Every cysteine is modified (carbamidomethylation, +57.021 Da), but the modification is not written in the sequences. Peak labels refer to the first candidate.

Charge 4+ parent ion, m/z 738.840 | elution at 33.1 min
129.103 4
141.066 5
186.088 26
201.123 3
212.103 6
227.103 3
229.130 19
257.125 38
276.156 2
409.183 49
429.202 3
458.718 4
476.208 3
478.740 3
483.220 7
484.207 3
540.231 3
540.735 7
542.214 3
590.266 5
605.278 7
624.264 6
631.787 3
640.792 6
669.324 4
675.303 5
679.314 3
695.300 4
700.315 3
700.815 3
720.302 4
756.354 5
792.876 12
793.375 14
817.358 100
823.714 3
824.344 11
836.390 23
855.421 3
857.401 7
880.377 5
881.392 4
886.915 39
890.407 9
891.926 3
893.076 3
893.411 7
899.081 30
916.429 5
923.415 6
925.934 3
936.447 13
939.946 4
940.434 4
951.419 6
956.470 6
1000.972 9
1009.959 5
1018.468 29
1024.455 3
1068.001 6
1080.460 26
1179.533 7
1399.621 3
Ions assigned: 276.156 y2 | 605.278 y5 | 720.302 y6 | 817.358 y7 | 409.183 y7++ | 916.429 y8 | 458.718 y8++ | 1399.621 y12 | 700.315 y12++ | 792.876 y14++ | 836.390 y15++ | 886.915 y16++ | 936.447 y17++ | 1000.972 y18++ | 823.714 y23+++ | 899.081 y25+++ | 186.088 b3 | 257.125 b4 | 483.220 b6 | 880.377 b10 | 951.419 b11 | 1080.460 b12 | 1179.533 b13 | 1018.468 b21++ | 1068.001 b22++ | 129.103 y1-H2O | 1009.959 b21-NH3++ | 229.130 a4 | 201.123 VT internal | 212.103 PN internal | 227.103 PE internal | 484.207 PEQE internal | 542.214 PDAEE internal | 624.264 PEGPNE internal | 700.815 y12++ 13C | 793.375 y14++ 13C
Suggested sequence: GGAAPEGPNEAEVTSGKPEQEVPDAEEEK picked at isotope +1
Est. probability: 0.90
Modified residues: none
Calculated mass: 2950.3316 Da
Explained intensity: 80%
Protein match: Nuclear autoantigenic sperm protein (NASP, P49321)
Position in protein: 215-243
Protein's organism: Homo sapiens
Observed mass: 2951.331 Da (M+1 peak)

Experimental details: Sample species: Homo sapiens. The peptides result from digestion with trypsin. Fragmentation method: HCD.